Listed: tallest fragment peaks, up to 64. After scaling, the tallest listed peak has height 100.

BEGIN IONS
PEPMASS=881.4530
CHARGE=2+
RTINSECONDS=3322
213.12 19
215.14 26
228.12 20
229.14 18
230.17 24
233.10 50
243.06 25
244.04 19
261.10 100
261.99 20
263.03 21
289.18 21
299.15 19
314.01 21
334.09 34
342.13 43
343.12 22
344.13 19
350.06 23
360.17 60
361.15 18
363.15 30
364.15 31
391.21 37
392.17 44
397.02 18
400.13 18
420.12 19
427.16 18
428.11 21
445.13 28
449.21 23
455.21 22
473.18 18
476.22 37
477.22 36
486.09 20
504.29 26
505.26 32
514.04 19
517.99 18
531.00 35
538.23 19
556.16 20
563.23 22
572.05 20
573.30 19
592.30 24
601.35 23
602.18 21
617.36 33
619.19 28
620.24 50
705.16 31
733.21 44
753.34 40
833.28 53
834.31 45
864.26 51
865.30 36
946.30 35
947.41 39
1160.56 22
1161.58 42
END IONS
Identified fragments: 233.10 is a2; 243.06 is b2-H2O; 261.10 is b2; 342.13 is b3-H2O; 360.17 is b3; 361.15 is b3 isotope; 455.21 is b4-H2O; 473.18 is b4; 617.36 is y5; 833.28 is y7; 946.30 is y8; 1160.56 is y10
Best candidate: EMVIETLLSENNLEK
P(correct): 99%
Modified residues: none
Chemical formula: C75H128N18O28S
Monoisotopic mass: 1760.8866 Da
Matched intensity: 25%
Cleavages seen: 7 of 14
Protein's organism: Bacillus subtilis

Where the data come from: Species of origin: Bacillus subtilis subsp. subtilis NCIB 3610 = ATCC 6051 = DSM 10. Recorded for this sample: strain: NCIB 3610; material: pellicle biofilm cells; time: 32 h. The enzyme used for digestion was trypsin. Fragmented using HCD. Low-resolution MS/MS; allow 0.5 m/z on fragment masses.